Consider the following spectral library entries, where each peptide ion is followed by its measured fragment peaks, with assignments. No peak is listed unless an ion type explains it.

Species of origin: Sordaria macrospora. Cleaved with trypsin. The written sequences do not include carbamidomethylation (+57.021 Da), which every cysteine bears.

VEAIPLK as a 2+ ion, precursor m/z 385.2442
[70.066, 6] imm(P)
[72.081, 100] imm(V)
[84.081, 3] imm(K-NH3)
[86.097, 6] imm(L/I)
[102.055, 5] imm(E)
[129.102, 6] y1-H2O
[130.086, 4] y1-NH3
[147.113, 17] y1
[183.149, 8] int(IP-CO)
[201.088, 3] int(EA)
[201.123, 47] a2
[211.144, 12] int(IP)
[229.118, 22] b2
[260.196, 5] y2
[282.182, 3] int(AIP)
[300.154, 8] b3
[339.239, 5] y3-H2O
[357.249, 96] y3
[470.337, 3] y4
[541.370, 18] y5
[652.401, 2] y6-H2O
[670.414, 9] y6
Assignment confidence: 0.99

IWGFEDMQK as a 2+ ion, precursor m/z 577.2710
[84.044, 2] imm(E-H2O)
[84.081, 6] imm(K-NH3)
[86.097, 100] imm(L/I)
[101.071, 2] imm(Q)
[102.055, 2] imm(E)
[120.081, 12] imm(F)
[129.102, 16] y1-H2O
[130.086, 2] y1-NH3
[147.113, 7] y1
[159.091, 24] imm(W)
[177.102, 2] int(GF-CO)
[205.097, 4] int(GF)
[245.075, 2] int(ED)
[257.160, 5] y2-H2O
[258.144, 10] y2-NH3
[260.105, 4] int(MQ)
[272.175, 35] a2
[275.171, 7] y2
[300.170, 16] b2
[375.134, 2] int(DMQ)
[406.210, 11] y3
[449.164, 8] int(GFED)
[504.207, 8] y4-NH3
[512.212, 2] y8-NH3(2+)
[521.240, 11] y4
[650.281, 9] y5
[797.347, 10] y6
[837.343, 3] y7-NH3
[854.369, 93] y7
[1040.446, 19] y8
Assignment confidence: 0.99